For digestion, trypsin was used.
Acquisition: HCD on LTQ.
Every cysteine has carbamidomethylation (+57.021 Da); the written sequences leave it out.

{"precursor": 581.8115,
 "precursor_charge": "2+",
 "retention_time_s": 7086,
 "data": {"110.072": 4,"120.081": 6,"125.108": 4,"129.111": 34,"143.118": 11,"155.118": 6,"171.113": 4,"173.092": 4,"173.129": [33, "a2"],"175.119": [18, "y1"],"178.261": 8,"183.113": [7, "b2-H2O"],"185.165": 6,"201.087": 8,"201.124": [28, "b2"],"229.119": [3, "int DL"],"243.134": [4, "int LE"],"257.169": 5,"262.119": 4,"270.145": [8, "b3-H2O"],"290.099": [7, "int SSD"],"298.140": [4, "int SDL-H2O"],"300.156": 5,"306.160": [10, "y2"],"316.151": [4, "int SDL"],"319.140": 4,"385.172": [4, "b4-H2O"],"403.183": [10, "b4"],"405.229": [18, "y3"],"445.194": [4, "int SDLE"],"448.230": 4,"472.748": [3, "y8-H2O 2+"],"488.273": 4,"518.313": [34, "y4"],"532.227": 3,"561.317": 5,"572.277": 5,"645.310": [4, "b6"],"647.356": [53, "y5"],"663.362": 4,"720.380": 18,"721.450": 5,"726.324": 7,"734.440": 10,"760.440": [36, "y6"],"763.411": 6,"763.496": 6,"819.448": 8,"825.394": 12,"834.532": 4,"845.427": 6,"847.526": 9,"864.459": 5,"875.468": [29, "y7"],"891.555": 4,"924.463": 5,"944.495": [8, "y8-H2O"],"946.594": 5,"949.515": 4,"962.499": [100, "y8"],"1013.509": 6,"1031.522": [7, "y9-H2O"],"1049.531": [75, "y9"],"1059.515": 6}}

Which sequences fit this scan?
1. LSSDLEIVMR: confident, 99%

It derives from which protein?
Phospho-2-dehydro-3-deoxyheptonate aldolase (aroG, Q2K7N7), residues 83 to 92.

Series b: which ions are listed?
b2, b4 and b6.